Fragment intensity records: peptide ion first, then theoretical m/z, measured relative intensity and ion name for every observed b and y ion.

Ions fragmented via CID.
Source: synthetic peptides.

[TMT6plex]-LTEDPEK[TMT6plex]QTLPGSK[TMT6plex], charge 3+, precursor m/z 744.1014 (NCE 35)
343.254 20 b1
376.276 10 y1
444.302 10 b2
463.308 10 y2
520.329 10 y3
573.345 30 b3
617.382 320 y4
636.366 20 b7(2+)
658.919 60 y8(2+)
688.371 539 b4
700.395 40 b8(2+)
730.466 40 y5
750.919 70 b9(2+)
771.966 999 y10(2+)
785.424 20 b5
807.461 270 b10(2+)
829.480 30 y11(2+)
831.514 30 y6
884.498 10 b12(2+)
894.001 10 y12(2+)
914.467 30 b6
928.014 20 b13(2+)
944.525 70 y13(2+)
959.572 10 y7

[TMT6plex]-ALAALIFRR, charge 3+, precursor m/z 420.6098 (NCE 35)
175.119 420 y1
239.648 80 y3(2+)
296.190 250 y4(2+)
301.207 90 b1
331.220 60 y2
352.732 120 y5(2+)
388.250 50 y6(2+)
414.291 40 b2
423.769 20 y7(2+)
478.288 410 y3
480.311 140 y8(2+)
485.328 380 b3
543.355 490 b8(2+)
556.366 999 b4
591.373 180 y4
669.450 649 b5
704.457 30 y5
775.494 10 y6
782.534 120 b6
929.602 40 b7

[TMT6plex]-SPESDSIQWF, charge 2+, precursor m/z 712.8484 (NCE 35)
317.202 20 b1
352.166 130 y2
480.224 70 y3
543.298 20 b3
593.308 10 y4
630.330 999 b4
680.340 30 y5
745.357 20 b5
832.389 20 b6
945.473 210 b7
1073.531 470 b8
1108.495 10 y9

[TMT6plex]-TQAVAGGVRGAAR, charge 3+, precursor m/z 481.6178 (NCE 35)
175.119 255 y1
246.156 39 y2
317.193 39 y3
331.218 118 b1
343.706 39 y7(2+)
372.217 78 y8(2+)
374.215 333 y4
407.735 98 y9(2+)
457.269 215 y10(2+)
459.276 372 b2
492.789 157 y11(2+)
530.316 960 y5
535.319 196 b9(2+)
556.818 235 y12(2+)
563.830 39 b10(2+)
599.349 392 b11(2+)
629.384 431 y6
634.867 999 b12(2+)
686.406 20 y7
700.419 157 b5
743.427 20 y8
757.441 78 b6
814.462 157 y9
913.530 39 y10

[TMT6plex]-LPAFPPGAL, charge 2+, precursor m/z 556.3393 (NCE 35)
343.254 64 b1
357.213 43 y4
440.307 21 b2
454.266 850 y5
511.344 74 b3
601.334 43 y6
658.413 999 b4
755.465 64 b5
769.424 43 y8
909.540 21 b7
980.577 32 b8

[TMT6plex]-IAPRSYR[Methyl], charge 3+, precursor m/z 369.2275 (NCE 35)
176.603 10 y2(2+)
189.135 280 y1
220.119 30 y3(2+)
298.169 50 y4(2+)
334.226 360 b4(2+)
343.254 539 b1
346.696 290 y5(2+)
352.198 500 y2
377.742 140 b5(2+)
382.214 170 y6(2+)
414.291 999 b2
439.230 839 y3
459.274 350 b6(2+)
511.344 20 b3
692.384 10 y5
763.421 10 y6

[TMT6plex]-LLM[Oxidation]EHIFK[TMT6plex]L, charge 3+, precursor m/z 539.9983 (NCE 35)
343.254 20 b1
375.260 20 y4(2+)
435.241 959 b5(2+)
443.789 80 y5(2+)
456.338 20 b2
489.360 210 y2
491.783 300 b6(2+)
508.311 10 y6(2+)
565.318 100 b7(2+)
603.374 30 b3
636.428 999 y3
638.370 60 y8(2+)
732.416 200 b4
749.512 340 y4
869.475 80 b5
886.571 10 y5

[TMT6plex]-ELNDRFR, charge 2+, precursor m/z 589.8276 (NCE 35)
175.119 37 y1
322.187 212 y2
359.213 175 b1
410.725 37 y6(2+)
429.238 87 b5(2+)
472.297 62 b2
478.288 562 y3
502.772 712 b6(2+)
701.367 999 b4
707.358 12 y5
820.442 75 y6
857.468 37 b5
1004.536 112 b6

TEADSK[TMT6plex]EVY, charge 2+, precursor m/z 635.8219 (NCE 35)
231.098 40 b2
281.150 30 y2
302.135 30 b3
410.192 20 y3
417.162 50 b4
427.745 30 y5(2+)
431.229 30 b6(2+)
495.751 130 b7(2+)
504.194 20 b5
520.777 60 y7(2+)
545.285 999 b8(2+)
767.450 20 y4
854.482 30 y5
861.452 60 b6
969.509 40 y6
990.494 70 b7
1040.546 50 y7
1089.562 10 b8

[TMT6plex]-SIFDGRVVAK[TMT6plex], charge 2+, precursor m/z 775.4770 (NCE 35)
317.202 70 b1
376.276 150 y1
430.286 809 b2
447.313 130 y2
453.256 10 b6(2+)
487.303 20 y7(2+)
502.790 10 b7(2+)
546.381 90 y3
552.324 20 b8(2+)
560.837 20 y8(2+)
577.355 60 b3
587.843 30 b9(2+)
617.379 30 y9(2+)
645.450 120 y4
692.382 999 b4
749.403 50 b5
801.551 10 y5
858.572 959 y6
905.504 60 b6
973.599 60 y7
1004.573 30 b7
1103.641 80 b8
1120.668 90 y8
1174.678 90 b9
1233.752 50 y9

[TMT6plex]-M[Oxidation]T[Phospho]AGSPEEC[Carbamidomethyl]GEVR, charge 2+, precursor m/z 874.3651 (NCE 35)
274.187 100 y2
377.206 50 b1
439.687 10 y7(2+)
460.251 869 y4
558.220 180 b2
560.240 10 y10(2+)
620.282 200 y5
629.257 70 b3
686.278 130 b4
749.325 220 y6
773.310 100 b5
975.420 569 y8
999.406 70 b7
1062.452 180 y9
1119.474 390 y10
1128.448 60 b8
1190.511 999 y11
1288.479 10 b9
1371.525 30 y12
1474.543 60 b11
1573.611 50 b12

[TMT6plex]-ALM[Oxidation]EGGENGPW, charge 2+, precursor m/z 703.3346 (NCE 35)
205.097 47 y1
301.207 82 b1
302.150 588 y2
359.171 411 y3
414.291 212 b2
473.214 341 y4
561.327 306 b3
602.257 117 y5
659.278 176 y6
690.369 376 b4
716.300 200 y7
747.391 212 b5
804.412 294 b6
845.342 153 y8
933.455 999 b7
992.378 82 y9
1047.498 552 b8
1104.519 928 b9
1105.462 364 y10
1201.572 35 b10

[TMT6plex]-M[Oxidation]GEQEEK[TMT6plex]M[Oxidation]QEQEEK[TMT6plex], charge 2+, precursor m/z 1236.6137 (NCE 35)
376.276 391 y1
377.206 98 b1
434.227 22 b2
505.318 619 y2
563.270 239 b3
634.361 239 y3
653.839 22 b7(2+)
691.328 141 b4
727.357 33 b8(2+)
762.419 999 y4
820.371 467 b5
826.932 195 y9(2+)
891.462 445 y5
919.937 65 b11(2+)
949.413 521 b6
955.482 380 y11(2+)
984.458 326 b12(2+)
1019.521 402 y6
1020.004 109 y12(2+)
1048.515 434 y13(2+)
1048.979 803 b13(2+)
1166.556 456 y7
1306.671 532 b7
1453.707 228 b8
1523.814 977 y8
1581.765 141 b9
1652.857 630 y9
1710.808 597 b10
1781.899 174 y10
1838.866 185 b11
1909.958 228 y11
1967.909 326 b12